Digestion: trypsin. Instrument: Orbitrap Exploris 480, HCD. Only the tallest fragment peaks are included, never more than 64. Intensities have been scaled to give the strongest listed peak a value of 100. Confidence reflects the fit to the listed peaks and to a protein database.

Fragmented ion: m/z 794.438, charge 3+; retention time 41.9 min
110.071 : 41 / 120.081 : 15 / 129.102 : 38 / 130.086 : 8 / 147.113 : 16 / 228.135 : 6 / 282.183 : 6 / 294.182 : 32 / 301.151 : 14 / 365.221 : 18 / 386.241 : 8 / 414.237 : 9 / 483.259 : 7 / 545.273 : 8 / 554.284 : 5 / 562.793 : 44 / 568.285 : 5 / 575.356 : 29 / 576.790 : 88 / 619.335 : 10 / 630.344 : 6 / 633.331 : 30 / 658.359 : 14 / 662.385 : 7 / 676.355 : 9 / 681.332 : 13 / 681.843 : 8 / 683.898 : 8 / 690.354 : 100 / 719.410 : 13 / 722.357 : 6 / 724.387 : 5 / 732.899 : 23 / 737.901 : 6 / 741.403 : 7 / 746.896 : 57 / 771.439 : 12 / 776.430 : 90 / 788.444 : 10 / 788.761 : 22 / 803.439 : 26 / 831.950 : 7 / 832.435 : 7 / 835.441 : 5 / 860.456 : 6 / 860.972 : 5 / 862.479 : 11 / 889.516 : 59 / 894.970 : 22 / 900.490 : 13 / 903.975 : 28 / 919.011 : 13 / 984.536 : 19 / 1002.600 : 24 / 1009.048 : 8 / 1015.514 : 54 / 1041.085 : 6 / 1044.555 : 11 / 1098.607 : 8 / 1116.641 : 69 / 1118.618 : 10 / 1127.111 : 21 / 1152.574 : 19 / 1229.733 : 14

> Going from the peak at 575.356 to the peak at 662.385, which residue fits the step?
The match is serine (S): gap 87.029, residue mass 87.032.

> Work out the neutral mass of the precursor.
2380.292 Da, which is the difference m/z − 1.00728 multiplied by 3.

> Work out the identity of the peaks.
y(1)+ = 147.113 | y(2)+ = 294.182 | y(3)+ = 365.221 | y(5)+ = 575.356 | y(6)+ = 662.385 | y(7)+ = 719.410 | y(8)+ = 776.430 | y(9)+ = 889.516 | y(10)+ = 1002.600 | y(11)+ = 1116.641 | y(12)+ = 1229.733 | y(13)++ = 683.898 | y(14)++ = 741.403 | y(16)++ = 862.479 | y(17)++ = 919.011 | y(18)++ = 984.536 | y(19)++ = 1041.085 | y(21)++ = 1127.111 | b(3)+ = 301.151 | b(4)+ = 414.237 | b(5)+ = 545.273 | b(6)+ = 658.359 | b(7)+ = 771.439 | b(8)+ = 900.490 | b(9)+ = 1015.514 | b(10)+ = 1152.574 | b(10)++ = 576.790 | b(11)++ = 633.331 | b(12)++ = 690.354 | b(13)++ = 746.896 | b(14)++ = 803.439 | b(15)++ = 831.950 | b(16)++ = 860.456 | b(17)++ = 903.975 | b(19)++ = 1009.048 | b(20)++ = 1044.555 | y(1)-H2O+ = 129.102 | y(1)-NH3+ = 130.086 | y(14)-NH3++ = 732.899 | b(10)-NH3++ = 568.285 | b(12)-NH3++ = 681.843 | b(13)-H2O++ = 737.901 | b(17)-H2O++ = 894.970 | a(4)+ = 386.241 | parent-NH3+++ = 788.761 | int(IN) = 228.135 | int(PLA) = 282.183 | imm H = 110.071 | imm F = 120.081

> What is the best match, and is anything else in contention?
KGDIMLLEDHINLLGGSPLAFK
Certainty: secure, 99%

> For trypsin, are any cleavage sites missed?
1, located after K1.

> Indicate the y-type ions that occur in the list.
y1, y2, y3, y5, y6, y7, y8, y9, y10, y11, y12, y13, y14, y16, y17, y18, y19 and y21.

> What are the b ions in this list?
b3, b4, b5, b6, b7, b8, b9, b10, b11, b12, b13, b14, b15, b16, b17, b19 and b20.

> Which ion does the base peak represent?
m/z: 690.354 | Ion: b(12)++ | Description: the first 12 residues (KGDIMLLEDHIN), charge 2+